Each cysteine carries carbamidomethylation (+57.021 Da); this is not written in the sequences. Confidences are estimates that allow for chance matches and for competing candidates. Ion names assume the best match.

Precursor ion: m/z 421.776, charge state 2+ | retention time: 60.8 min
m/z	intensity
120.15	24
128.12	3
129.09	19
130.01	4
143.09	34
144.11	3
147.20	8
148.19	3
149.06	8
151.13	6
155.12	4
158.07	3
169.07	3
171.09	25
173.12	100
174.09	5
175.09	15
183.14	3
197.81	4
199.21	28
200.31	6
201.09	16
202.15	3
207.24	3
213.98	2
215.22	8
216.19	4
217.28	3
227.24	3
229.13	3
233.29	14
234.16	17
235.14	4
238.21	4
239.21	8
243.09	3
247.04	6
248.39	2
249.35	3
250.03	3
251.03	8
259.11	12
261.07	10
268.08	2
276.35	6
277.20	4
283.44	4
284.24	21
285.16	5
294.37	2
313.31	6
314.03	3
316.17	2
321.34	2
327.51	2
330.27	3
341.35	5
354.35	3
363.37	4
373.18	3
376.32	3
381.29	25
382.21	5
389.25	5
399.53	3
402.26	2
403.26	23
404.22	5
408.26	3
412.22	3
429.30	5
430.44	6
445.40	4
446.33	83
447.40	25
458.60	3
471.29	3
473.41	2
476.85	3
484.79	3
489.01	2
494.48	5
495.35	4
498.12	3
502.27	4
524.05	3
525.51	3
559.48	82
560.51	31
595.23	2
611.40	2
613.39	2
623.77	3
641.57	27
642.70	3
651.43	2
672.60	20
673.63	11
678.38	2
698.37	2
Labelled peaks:
a2 143.09
b2 171.09
y1 175.09
y2-NH3 259.11
y2 276.35
b3 284.24
y3 389.25
y4 446.33
y4 iso1 447.40
y5 559.48
y5 iso1 560.51
y6 672.60
y6 iso1 673.63
Putative IDs:
* GLIIGLTR, 99%
Modifications: none; Calculated monoisotopic mass: 841.5385 Da; Intensity explained: 39%; Backbone bonds with an ion: 6 of 7; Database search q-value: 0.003; Species: Methylorubrum extorquens

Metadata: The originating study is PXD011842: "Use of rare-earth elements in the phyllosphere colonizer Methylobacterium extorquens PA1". Sample from Methylorubrum extorquens PA1. Sample conditions: strain: PA1; material: bacterial cells. Digestion: trypsin. Instrument: Orbitrap Fusion (fragmentation by HCD). Low-resolution MS/MS; allow 0.5 m/z on fragment masses.